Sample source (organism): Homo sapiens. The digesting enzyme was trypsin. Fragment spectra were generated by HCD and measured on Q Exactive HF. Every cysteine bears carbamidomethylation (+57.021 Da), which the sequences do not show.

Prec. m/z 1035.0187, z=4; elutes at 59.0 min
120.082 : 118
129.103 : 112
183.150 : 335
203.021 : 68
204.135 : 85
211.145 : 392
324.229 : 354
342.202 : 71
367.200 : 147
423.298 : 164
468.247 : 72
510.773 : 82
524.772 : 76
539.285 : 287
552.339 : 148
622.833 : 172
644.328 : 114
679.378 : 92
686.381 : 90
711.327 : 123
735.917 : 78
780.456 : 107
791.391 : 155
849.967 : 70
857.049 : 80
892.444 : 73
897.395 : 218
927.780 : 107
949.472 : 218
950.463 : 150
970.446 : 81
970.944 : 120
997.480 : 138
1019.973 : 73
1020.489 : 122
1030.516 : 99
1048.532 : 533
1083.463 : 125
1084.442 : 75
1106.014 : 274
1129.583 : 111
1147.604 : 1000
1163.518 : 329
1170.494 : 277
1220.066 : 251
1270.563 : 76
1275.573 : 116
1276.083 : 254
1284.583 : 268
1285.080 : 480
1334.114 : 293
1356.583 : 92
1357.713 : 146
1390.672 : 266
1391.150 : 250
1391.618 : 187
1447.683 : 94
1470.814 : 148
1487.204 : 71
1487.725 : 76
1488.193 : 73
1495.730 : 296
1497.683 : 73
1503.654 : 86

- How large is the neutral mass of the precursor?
  A neutral mass of 4136.046 Da follows from (m/z − 1.00728) × 4.

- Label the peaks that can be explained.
  204.135 y(2)+ | 367.200 y(3)+ | 468.247 y(4)+ | 539.285 y(5)+ | 711.327 y(7)+ | 897.395 y(9)+ | 1083.463 y(11)+ | 1170.494 y(12)+ | 1356.583 y(14)+ | 1503.654 y(15)+ | 970.446 y(19)++ | 1019.973 y(20)++ | 1106.014 y(22)++ | 1163.518 y(23)++ | 1220.066 y(24)++ | 1284.583 y(25)++ | 1334.114 y(26)++ | 1390.672 y(27)++ | 1495.730 y(29)++ | 997.480 y(29)+++ | 1030.516 y(30)+++ | 644.328 b(6)+ | 791.391 b(7)+ | 892.444 b(8)+ | 949.472 b(9)+ | 1048.532 b(10)+ | 524.772 b(10)++ | 1147.604 b(11)+ | 622.833 b(12)++ | 679.378 b(13)++ | 1470.814 b(14)+ | 735.917 b(14)++ | 849.967 b(16)++ | 129.103 y(1)-H2O+ | 1275.573 y(25)-H2O++ | 1276.083 y(25)-NH3++ | 1487.204 y(29)-NH3++ | 1129.583 b(11)-H2O+ | 183.150 int. PI-CO | 211.145 int. PI | 324.229 int. PIL | 342.202 int. LVE | 423.298 int. VPIL | 552.339 int. PILVE | 120.082 imm(F) | 970.944 y(19)++ iso1 | 1285.080 y(25)++ iso1

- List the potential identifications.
  #1 SKGEELFTGVVPILVELDGDVNGHKFSVSGEGEGDATYGK - 0.99